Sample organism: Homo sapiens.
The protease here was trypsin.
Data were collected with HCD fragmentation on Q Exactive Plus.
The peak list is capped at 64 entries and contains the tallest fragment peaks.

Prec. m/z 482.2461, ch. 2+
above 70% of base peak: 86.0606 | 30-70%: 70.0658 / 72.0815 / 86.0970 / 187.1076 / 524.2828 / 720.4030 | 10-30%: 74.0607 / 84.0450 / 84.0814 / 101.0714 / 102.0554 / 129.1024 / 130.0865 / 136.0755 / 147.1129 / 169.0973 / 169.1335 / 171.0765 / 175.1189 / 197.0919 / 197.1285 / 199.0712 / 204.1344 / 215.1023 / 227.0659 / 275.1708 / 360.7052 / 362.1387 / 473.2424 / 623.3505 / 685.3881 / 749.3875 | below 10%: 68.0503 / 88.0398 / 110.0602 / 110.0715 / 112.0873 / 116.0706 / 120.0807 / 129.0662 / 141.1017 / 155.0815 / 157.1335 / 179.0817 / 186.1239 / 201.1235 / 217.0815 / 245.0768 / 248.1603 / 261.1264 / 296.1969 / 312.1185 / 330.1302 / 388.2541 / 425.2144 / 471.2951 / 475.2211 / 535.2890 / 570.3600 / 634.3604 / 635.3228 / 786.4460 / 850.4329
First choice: [Acetyl]-ATDVM[Oxidation]IAGK
Posterior probability: 0.85
Also possible: something else, 0.15
Elemental formula: C40H70N10O15S; Error: +3.5 ppm; From protein: Adenosylhomocysteinase (AHCY, P23526); Location: 206-214; Protein's organism: Homo sapiens; Measured neutral mass: 962.478 Da; Stretches of unproven order: none
Identified fragments: 72.08: immonium V; 74.06: immonium T; 84.08: immonium K-NH3; 86.06: a1; 86.10: immonium L/I; 88.04: immonium D; 101.07: int. AG-CO; 129.07: int. AG; 129.10: y1-H2O; 130.09: y1-NH3; 147.11: y1; 186.12: y2-H2O; 187.11: a2; 197.09: b2-H2O; 199.07: int. TD-H2O; 204.13: y2; 215.10: b2; 217.08: int. TD; 261.13: int. M[Oxidation]I; 275.17: y3; 312.12: b3-H2O; 330.13: b3; 362.14: int. DVM[Oxidation]; 388.25: y4; 471.30: y5-CH4SO; 473.24: parent-H2O 2+; 475.22: int. DVM[Oxidation]I; 535.29: y5; 570.36: y6-CH4SO; 634.36: y6; 685.39: y7-CH4SO; 749.39: y7; 850.43: y8